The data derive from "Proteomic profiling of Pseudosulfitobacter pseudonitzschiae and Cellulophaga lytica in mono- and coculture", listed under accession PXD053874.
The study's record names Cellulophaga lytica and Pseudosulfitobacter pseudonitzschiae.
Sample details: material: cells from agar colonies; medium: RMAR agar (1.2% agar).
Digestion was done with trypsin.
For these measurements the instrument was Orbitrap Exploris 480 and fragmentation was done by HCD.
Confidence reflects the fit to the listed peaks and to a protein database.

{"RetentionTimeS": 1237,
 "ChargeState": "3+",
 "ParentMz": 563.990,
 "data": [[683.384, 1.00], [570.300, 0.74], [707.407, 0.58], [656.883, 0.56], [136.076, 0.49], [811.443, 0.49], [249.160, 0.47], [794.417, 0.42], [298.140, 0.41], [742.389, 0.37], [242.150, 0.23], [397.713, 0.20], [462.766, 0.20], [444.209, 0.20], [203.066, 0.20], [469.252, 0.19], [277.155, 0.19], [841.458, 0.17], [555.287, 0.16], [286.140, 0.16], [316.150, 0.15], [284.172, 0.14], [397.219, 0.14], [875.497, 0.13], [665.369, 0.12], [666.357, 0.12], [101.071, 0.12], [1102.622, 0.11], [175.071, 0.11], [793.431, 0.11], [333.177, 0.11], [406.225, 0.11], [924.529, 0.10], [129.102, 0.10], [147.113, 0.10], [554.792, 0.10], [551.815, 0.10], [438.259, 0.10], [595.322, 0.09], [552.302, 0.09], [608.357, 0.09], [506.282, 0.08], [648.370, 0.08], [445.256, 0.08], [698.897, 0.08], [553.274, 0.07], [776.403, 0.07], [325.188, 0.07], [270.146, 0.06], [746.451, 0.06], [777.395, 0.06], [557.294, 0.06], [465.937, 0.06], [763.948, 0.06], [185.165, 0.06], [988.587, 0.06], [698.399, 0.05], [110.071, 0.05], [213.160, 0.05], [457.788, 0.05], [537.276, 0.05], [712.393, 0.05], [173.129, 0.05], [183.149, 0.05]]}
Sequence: YLTPLNIETNKQKK
Reliability: secure, 99%
Mods: none
Elemental formula: C76H128N20O23
Calculated monoisotopic mass: 1688.9461 Da
Explained intensity: 32%
Bond coverage: 9 of 13
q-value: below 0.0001
Source protein: Small ribosomal subunit protein bS18 (rpsR, F0RHN6)
Residues: 18-31
Taxon: Cellulophaga lytica
Order not shown by the fragments: T9-K13
Fragment matches: 101.071 -> Q immonium, 129.102 -> y1-H2O, 136.076 -> Y immonium, 147.113 -> y1, 249.160 -> a2, 277.155 -> b2, 325.188 -> int. PLN, 438.259 -> y11+++, 551.815 -> y9++, 608.357 -> y10++, 648.370 -> y11-NH3++, 656.883 -> y11++, 698.399 -> y12-H2O++, 698.897 -> y12-NH3++, 707.407 -> y12++, 746.451 -> y6, 763.948 -> y13++, 875.497 -> y7, 988.587 -> y8, 1102.622 -> y9
Probably mixed in: GDIVFVDHPK [z=2] - 286.140 -> b3, 595.322 -> y5, 742.389 -> y6, 841.458 -> y7